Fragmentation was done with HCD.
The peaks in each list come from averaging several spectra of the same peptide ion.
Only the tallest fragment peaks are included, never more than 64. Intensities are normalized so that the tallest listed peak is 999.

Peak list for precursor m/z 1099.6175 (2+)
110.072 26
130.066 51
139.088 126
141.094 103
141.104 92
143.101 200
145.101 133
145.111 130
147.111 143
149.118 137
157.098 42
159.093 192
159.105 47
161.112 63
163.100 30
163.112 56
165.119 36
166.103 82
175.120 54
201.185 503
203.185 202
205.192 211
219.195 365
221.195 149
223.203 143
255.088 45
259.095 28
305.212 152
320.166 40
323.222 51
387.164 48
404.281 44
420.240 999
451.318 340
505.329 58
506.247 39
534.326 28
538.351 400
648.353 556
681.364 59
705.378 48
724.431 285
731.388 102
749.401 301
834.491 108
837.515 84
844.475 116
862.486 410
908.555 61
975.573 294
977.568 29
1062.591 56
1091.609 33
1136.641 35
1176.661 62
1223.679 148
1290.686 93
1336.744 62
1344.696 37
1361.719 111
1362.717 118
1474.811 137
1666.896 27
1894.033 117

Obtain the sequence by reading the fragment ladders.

The uncharged mass of the precursor at m/z 1099.6175 (2+) is 2197.220 Da.

y fragments, read from the C-terminus, starting with one water and one proton (19.018):
y1 451.318: +432.300 = K(+304.21)
y2 538.351: +87.033 = S
y3 724.431: +186.080 = W
y4 837.515: +113.084 = L/I
y5 908.555: +71.040 = A
y7 1136.641: +228.086 = possibly M + P, or N + N (order not shown)
y8 1223.679: +87.038 = S
y9 1336.744: +113.065 = L/I
Mass difference, last y ion to MH+: 861.48 = unidentified residues

The b-ion series, read from the N-terminus, with a start of 1.007 (one proton):
b1 420.240: +419.233 = D with the terminal +304.21
b3 648.353: +228.113 = possibly D + L/I, or E + V, or M + P (order not shown)
b4 749.401: +101.048 = T
b5 862.486: +113.085 = L/I
b6 975.573: +113.087 = L/I
b7 1062.591: +87.018 = S
b9 1290.686: +228.095 = possibly D + L/I, or E + V, or M + P, or N + N (order not shown)
b10 1361.719: +71.033 = A
b11 1474.811: +113.092 = L/I
MH+ less water exceeds the last b ion by 705.41, corresponding to unidentified residues

Together the steps give [iTRAQ8plex]-D<gap 228.113>TLLS<gap 228.095>ALWSK[iTRAQ8plex], with each open stretch written as its mass. Read L as L or I.

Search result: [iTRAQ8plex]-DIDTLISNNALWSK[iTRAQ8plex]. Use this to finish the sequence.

ID accounts for the 228.113 gap (calc. 228.111).
NN accounts for the 228.095 gap (calc. 228.086).
Peptide mass: 2197.220 Da (calculated).

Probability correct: 99%
Ions assigned: immonium W = 159.093, cleaved tag = 305.212, internal SNNA = 387.164, b1 = 420.240, y1 = 451.318, a2 = 505.329, y2 = 538.351, b3 = 648.353, y3 = 724.431, b4-H2O = 731.388, b4 = 749.401, a5 = 834.491, y4 = 837.515, b5-H2O = 844.475, b5 = 862.486, y5 = 908.555, b6 = 975.573, b7 = 1062.591, y7 = 1136.641, y8 = 1223.679, b9 = 1290.686, y9 = 1336.744, b10-NH3 = 1344.696, b10 = 1361.719, b10 iso1 = 1362.717, b11 = 1474.811